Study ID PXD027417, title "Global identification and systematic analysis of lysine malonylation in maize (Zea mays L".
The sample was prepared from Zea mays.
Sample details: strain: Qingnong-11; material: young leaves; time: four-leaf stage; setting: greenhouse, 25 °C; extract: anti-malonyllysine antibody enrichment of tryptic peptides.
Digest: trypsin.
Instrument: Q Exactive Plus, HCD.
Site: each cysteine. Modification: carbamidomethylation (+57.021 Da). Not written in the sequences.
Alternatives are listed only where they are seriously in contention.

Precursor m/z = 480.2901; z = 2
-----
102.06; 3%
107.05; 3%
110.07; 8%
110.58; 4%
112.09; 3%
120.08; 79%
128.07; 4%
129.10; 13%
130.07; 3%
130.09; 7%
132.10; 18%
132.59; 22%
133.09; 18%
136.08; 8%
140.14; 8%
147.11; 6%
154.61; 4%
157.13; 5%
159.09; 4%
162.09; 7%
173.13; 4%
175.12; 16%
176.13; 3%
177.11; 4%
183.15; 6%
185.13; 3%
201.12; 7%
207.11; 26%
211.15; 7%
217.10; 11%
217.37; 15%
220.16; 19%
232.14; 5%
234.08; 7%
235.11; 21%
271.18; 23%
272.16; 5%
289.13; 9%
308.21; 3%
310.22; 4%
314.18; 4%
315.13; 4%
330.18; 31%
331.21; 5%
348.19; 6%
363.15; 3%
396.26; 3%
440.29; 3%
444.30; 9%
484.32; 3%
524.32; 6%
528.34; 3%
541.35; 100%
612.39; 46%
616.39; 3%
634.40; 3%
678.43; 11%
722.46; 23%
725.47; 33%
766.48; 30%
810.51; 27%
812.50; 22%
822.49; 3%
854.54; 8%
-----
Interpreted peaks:
ion	m/z
y1	175.12
y2	232.14
y3	331.21
y4	444.30
y5	541.35
y5++	271.18
y6	612.39
y7	725.47
y8	812.50
b2	235.11
b3	348.19
y3-NH3	314.18
y5-NH3	524.32
b2-H2O	217.10
b3-H2O	330.18
a2	207.11
internal-LA-CO	157.13
internal-SL-CO	173.13
internal-PL-CO	183.15
internal-LA	185.13
internal-SL	201.12
internal-PL	211.15
internal-SLA	272.16
internal-PLV	310.22
Imm-R-NH3	112.09
Imm-F	120.08
Sequence: FSLAPLVGR [near certain, 99%]
Modifications: none | Chemical formula: C45H74N12O11 | Error: +5.9 ppm | Cleavages seen: 8 of 8 | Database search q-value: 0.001